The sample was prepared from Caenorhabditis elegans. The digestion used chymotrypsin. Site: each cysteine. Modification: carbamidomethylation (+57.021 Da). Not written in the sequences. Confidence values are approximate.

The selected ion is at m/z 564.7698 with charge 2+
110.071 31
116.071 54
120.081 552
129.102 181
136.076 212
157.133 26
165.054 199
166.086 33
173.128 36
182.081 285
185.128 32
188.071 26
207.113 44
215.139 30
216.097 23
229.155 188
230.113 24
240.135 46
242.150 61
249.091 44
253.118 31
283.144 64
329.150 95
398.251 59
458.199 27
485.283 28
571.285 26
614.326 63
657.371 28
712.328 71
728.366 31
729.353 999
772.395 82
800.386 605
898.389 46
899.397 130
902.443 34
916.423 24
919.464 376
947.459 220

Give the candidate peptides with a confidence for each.
RQISEDAFY (0.99)

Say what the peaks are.
immonium F = 120.081, immonium Y = 136.076, y1 = 182.081, internal QI = 242.150, y2 = 329.150, b3 = 398.251, b4 = 485.283, b5 = 614.326, b6-NH3 = 712.328, b6 = 729.353, a7 = 772.395, b7 = 800.386, a8 = 919.464, b8 = 947.459

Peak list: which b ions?
b3, b4, b5, b6, b7 and b8.

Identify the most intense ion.
Peak at m/z 729.353, assigned b6: the first 6 residues (RQISED), charge 1+.

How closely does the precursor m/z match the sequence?
The expected m/z is 564.7696, making the error +0.3 ppm.

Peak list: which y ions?
y1 and y2.